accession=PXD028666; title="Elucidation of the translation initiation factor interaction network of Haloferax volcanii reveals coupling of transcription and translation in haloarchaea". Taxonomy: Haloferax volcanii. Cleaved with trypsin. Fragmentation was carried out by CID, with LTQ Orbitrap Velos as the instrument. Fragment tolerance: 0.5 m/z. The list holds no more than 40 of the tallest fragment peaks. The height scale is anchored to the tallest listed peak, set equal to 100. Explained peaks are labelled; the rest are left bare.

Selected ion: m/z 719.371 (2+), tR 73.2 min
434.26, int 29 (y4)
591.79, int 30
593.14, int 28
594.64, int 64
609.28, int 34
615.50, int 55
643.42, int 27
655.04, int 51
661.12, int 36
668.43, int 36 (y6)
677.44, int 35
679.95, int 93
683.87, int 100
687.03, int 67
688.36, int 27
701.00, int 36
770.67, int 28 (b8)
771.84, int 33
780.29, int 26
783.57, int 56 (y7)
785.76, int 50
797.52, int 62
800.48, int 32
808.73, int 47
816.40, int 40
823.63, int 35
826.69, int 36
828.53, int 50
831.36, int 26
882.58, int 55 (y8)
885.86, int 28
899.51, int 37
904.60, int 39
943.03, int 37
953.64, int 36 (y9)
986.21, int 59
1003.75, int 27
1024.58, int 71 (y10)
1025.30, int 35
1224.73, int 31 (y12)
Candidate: NVTVAAVDFSSTAR
Estimated confidence: 99%
Modifications: none
Molecular formula: C61H100N18O22
Monoisotopic mass: 1436.7260 Da
Intensity explained: 20%
Cleavages seen: 7 of 13
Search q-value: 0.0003
Species: Haloferax volcanii
Neutral mass: 1436.727 Da